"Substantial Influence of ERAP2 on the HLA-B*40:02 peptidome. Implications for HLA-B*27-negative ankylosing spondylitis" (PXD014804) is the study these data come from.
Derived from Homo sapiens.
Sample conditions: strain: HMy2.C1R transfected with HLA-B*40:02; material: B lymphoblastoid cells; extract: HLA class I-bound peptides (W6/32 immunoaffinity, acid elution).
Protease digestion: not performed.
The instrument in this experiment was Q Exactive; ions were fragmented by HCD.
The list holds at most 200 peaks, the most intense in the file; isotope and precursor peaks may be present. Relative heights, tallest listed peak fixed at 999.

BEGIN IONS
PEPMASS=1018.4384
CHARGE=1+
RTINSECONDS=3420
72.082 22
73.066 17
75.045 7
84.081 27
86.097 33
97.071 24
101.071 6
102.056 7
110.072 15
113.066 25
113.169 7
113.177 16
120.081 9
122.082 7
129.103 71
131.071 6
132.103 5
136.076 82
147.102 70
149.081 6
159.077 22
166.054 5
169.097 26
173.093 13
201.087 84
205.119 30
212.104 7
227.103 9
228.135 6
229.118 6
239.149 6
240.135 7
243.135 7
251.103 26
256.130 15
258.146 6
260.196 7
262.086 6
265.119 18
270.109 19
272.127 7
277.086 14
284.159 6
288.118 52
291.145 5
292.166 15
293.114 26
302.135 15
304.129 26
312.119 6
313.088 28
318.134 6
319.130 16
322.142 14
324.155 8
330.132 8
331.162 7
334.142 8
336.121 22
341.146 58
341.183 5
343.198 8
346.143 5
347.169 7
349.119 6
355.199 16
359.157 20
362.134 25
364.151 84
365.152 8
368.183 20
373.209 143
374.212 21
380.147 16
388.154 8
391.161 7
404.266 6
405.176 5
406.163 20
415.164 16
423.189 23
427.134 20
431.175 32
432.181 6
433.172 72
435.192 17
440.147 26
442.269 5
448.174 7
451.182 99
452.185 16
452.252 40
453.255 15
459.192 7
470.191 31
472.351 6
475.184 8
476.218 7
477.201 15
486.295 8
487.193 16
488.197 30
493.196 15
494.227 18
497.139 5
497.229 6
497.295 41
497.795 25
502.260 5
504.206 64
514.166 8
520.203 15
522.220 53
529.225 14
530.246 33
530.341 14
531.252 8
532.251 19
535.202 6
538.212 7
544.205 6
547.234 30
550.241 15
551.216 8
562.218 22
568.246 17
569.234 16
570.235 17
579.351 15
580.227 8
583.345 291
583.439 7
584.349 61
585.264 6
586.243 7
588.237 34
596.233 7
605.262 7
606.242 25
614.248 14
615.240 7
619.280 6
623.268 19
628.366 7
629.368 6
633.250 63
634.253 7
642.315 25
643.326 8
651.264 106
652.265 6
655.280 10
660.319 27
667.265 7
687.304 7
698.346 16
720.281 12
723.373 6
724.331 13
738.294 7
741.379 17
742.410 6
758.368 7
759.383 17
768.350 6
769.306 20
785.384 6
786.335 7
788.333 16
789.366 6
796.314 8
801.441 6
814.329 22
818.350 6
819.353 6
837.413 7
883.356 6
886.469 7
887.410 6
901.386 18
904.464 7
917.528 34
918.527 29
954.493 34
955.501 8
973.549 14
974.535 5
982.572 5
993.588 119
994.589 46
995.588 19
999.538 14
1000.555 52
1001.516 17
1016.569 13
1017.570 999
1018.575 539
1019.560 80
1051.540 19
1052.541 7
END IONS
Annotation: {"205.119": "y2", "368.183": "y3", "497.229": "y4", "201.087": "b2", "364.151": "b3", "451.182": "b4", "522.220": "b5", "651.264": "b6", "814.329": "b7", "433.172": "b4-H2O", "504.206": "b5-H2O", "633.250": "b6-H2O", "796.314": "b7-H2O", "883.356": "b8-H2O", "173.093": "a2", "423.189": "a4", "494.227": "a5", "623.268": "a6", "786.335": "a7", "270.109": "int. SAE-H2O", "288.118": "int. SAE", "304.129": "int. YSA-H2O", "322.142": "int. YSA", "362.134": "int. EYS-H2O", "380.147": "int. EYS", "72.082": "imm(V)", "102.056": "imm(E)", "136.076": "imm(Y)", "365.152": "b3 isotope", "452.185": "b4 isotope", "634.253": "b6-H2O isotope", "652.265": "b6 isotope"}
Possible peptides:
#1 AEYSAEYSV, secure, 99%
Modified residues: none
Molecular formula: C45H63N9O18
Monoisotopic mass: 1017.4291 Da
Error: +2.0 ppm
Matched intensity: 19%
Bond coverage: 6 of 8
Protein's organism: Homo sapiens
Observed mass: 1017.431 Da